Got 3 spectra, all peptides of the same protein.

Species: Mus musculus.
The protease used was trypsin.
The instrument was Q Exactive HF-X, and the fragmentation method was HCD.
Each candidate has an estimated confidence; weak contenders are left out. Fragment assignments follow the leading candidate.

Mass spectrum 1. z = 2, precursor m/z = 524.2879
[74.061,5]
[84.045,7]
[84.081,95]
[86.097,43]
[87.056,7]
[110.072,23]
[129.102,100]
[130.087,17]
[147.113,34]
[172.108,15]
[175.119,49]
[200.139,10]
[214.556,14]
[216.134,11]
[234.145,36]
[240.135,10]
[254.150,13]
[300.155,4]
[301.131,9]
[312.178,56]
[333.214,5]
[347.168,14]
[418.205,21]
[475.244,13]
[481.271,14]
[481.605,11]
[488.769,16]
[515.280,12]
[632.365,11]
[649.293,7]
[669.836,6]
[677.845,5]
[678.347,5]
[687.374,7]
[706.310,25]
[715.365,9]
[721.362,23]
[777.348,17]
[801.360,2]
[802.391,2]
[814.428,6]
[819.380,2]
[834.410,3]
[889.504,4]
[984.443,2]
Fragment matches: 147.113 is y1 +K, 234.145 is y2 +S, 333.214 is y3 +V, 632.365 is y6 +DIA, 889.504 is y8 +EK, 488.769 is y9^2+ +S, 715.365 is b7, 814.428 is b8 +V, 129.102 is y1-H2O, 130.087 is y1-NH3, 216.134 is y2-H2O, 515.280 is precursor-H2O^2+, 300.155 is int(DIA), 84.045 is imm. E-H2O, 84.081 is imm. K-NH3, 86.097 is imm. L/I
Interpretation: ASEKDIAVSK
Match probability: 99%

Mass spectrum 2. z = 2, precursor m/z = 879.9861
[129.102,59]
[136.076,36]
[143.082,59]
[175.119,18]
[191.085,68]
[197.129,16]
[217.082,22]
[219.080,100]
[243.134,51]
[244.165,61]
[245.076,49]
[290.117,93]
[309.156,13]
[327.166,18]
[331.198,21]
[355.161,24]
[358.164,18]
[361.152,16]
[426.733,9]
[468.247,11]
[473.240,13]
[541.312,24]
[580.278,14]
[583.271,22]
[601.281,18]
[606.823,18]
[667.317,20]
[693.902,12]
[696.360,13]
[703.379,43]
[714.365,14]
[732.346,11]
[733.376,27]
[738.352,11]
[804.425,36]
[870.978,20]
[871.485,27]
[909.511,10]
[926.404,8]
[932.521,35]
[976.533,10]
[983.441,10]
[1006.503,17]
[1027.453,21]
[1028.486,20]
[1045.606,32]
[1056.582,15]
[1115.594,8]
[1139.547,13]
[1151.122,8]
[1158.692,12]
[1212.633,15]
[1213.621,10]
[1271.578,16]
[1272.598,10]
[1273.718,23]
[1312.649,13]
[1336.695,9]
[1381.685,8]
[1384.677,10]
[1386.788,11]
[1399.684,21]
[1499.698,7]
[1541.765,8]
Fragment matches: 244.165 is y2 +PK, 331.198 is y3 +S, 703.379 is y7, 804.425 is y8 +T, 932.521 is y9 +K, 1045.606 is y10 +L, 1158.692 is y11 +I, 1273.718 is y12 +D, 1386.788 is y13 +L, 693.902 is y13^2+, 601.281 is b6, 714.365 is b7 +I, 1056.582 is b10 +LKT, 129.102 is y1-H2O, 355.161 is b4-H2O, 468.247 is b5-H2O, 583.271 is b6-H2O, 696.360 is b7-H2O, 870.978 is precursor-H2O^2+, 871.485 is precursor-H2O^2+ isotope
Interpretation: EGSVLDILKTPGFASPK
Match probability: 99%
Apparently also in the isolation window: SMAASGNLGHTPFLDEL [z=2] - 219.080 is b2, 290.117 is b3, 361.152 is b4, 733.376 is y6, 1271.578 is b13, 1312.649 is y12, 1399.684 is y13, 1499.698 is b15, 1541.765 is y15

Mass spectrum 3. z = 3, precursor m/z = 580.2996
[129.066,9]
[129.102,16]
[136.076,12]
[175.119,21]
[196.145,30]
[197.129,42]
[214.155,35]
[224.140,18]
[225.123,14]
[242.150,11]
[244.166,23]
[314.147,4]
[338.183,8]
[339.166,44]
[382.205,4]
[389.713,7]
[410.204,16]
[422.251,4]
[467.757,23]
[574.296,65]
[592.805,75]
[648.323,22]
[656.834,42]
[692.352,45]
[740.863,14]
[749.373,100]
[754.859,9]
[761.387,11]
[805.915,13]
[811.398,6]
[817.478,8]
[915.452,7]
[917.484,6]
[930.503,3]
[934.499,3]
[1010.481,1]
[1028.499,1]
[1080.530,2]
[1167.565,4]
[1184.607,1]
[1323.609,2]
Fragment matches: 175.119 is y1 +R, 389.713 is y7^2+, 934.499 is y9 +GV, 467.757 is y9^2+, 1184.607 is y11 +SY, 592.805 is y11^2+, 656.834 is y12^2+ +Q, 692.352 is y13^2+ +A, 749.373 is y14^2+ +N, 805.915 is y15^2+ +L, 242.150 is b2 +QL, 761.387 is y7-NH3, 917.484 is y9-NH3, 1167.565 is y11-NH3, 648.323 is y12-NH3^2+, 740.863 is y14-NH3^2+, 224.140 is b2-H2O, 225.123 is b2-NH3, 338.183 is b3-H2O, 339.166 is b3-NH3, 410.204 is b4-NH3, 214.155 is a2, 574.296 is precursor-H2O^3+, 314.147 is int(NAQ), 136.076 is imm. Y
Interpretation: QLNAQSYGVTSSTARR
Match probability: 99%

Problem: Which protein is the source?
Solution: Nuclear pore complex protein Nup153 (Nup153, E9Q3G8).

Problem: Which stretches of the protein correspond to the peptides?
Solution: ASEKDIAVSK (192-201), QLNAQSYGVTSSTARR (296-311), EGSVLDILKTPGFASPK (601-617).

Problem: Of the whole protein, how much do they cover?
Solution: Sequence coverage is 3% (43 of 1462 residues).